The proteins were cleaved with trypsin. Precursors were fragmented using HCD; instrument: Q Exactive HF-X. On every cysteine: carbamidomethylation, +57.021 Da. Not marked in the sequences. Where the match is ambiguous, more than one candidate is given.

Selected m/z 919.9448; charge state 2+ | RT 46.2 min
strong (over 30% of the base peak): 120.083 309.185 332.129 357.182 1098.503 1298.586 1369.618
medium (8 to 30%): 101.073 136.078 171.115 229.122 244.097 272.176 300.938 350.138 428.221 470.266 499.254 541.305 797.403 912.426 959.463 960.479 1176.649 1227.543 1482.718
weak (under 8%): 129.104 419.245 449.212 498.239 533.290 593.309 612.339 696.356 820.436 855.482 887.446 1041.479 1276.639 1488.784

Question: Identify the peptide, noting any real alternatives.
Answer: IDQLAAEGEDTYNFPR
How sure: high, 99%
Next best: none

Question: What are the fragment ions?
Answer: Q immonium = 101.073 | F immonium = 120.083 | Y immonium = 136.078 | b2 = 229.122 | int DQ = 244.097 | y2 = 272.176 | b3 = 357.182 | y3 = 419.245 | int DQLA = 428.221 | b4 = 470.266 | y4 = 533.290 | b5 = 541.305 | b6 = 612.339 | y5 = 696.356 | y6 = 797.403 | y7 = 912.426 | y8 = 1041.479 | y9 = 1098.503 | y10 = 1227.543 | y11 = 1298.586 | y12 = 1369.618 | y13 = 1482.718

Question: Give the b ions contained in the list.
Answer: b2, b3, b4, b5 and b6.